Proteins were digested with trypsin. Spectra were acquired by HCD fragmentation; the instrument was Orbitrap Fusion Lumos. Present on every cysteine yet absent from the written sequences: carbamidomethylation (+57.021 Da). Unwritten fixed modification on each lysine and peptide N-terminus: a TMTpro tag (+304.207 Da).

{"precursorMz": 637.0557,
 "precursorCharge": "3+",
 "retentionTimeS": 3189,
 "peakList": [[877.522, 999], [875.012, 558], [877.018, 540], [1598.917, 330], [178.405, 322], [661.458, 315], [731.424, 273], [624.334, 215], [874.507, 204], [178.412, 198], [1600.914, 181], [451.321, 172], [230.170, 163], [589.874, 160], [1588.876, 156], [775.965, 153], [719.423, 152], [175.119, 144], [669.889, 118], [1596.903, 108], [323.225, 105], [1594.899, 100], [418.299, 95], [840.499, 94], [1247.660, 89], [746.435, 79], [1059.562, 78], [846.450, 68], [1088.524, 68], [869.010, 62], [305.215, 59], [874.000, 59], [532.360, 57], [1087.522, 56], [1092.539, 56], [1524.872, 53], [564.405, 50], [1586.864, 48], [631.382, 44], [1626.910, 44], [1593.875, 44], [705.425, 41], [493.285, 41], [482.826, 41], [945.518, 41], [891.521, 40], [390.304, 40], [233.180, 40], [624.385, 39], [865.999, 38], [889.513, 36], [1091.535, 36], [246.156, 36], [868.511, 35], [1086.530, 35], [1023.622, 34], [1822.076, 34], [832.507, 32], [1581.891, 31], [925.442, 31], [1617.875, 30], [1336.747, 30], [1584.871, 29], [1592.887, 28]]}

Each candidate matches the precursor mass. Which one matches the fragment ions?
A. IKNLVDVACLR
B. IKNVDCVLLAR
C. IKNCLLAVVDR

Candidate B.

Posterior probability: 99%
Ions assigned: y1 (175.119) | y2 (246.156) | tag ion (305.215) | a1 (390.304) | b1 (418.299) | b3(2+) (482.826) | b4(2+) (532.360) | b5(2+) (589.874) | prec-NH3(3+) (631.382) | b6(2+) (669.889) | b7(2+) (719.423) | y6 (731.424) | y10(2+) (746.435) | b8(2+) (775.965) | b9(2+) (832.507) | y7 (846.450) | y8 (945.518) | y9 (1059.562)